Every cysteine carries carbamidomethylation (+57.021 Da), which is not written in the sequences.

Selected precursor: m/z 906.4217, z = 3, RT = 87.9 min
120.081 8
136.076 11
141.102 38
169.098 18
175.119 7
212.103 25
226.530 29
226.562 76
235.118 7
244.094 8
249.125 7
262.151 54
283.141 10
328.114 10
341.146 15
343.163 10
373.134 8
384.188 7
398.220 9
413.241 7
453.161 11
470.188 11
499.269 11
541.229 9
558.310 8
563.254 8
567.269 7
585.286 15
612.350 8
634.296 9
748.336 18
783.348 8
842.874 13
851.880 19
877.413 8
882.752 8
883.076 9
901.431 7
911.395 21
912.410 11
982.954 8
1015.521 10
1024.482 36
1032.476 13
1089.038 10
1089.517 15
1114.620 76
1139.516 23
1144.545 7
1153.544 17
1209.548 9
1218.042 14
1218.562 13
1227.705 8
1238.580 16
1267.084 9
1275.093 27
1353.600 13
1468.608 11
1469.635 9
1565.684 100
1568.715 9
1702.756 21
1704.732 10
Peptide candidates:
- APNEELTFIHPDDVDLYNAWDSR (99%)
Chemical formula: C121H173N31O41
Precursor mass error: +1.0 ppm
Share of listed intensity explained: 65%
Bond coverage: 18 of 22
Stretches of unproven order: A1-P2, T7-I9, W20-D21
Annotation: F immonium at 120.081, Y immonium at 136.076, a2+ at 141.102, b2+ at 169.098, y1+ at 175.119, internal-PN at 212.103, internal-HP at 235.118, internal-NE at 244.094, internal-TF at 249.125, y2+ at 262.151, b3+ at 283.141, internal-PDD at 328.114, internal-PNE at 341.146, internal-NEE at 373.134, internal-FIH at 398.220, internal-PNEE at 470.188, internal-TFIH at 499.269, b5+ at 541.229, y4+ at 563.254, y5+ at 634.296, y6+ at 748.336, y13++ at 783.348, y14-H2O++ at 842.874, y14++ at 851.880, y7+ at 911.395, b9+ at 1015.521, y8+ at 1024.482, y17++ at 1032.476, y18++ at 1089.038, y9+ at 1139.516, y19-H2O++ at 1144.545, y19++ at 1153.544, y20-NH3++ at 1209.548, y20++ at 1218.042, y10+ at 1238.580, y21++ at 1275.093, y11+ at 1353.600, y12+ at 1468.608, y13+ at 1565.684, y14+ at 1702.756

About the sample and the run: The sample analysed here came from Fomitopsis pinicola. Proteolysis: trypsin. Which instrument? Orbitrap Exploris 480.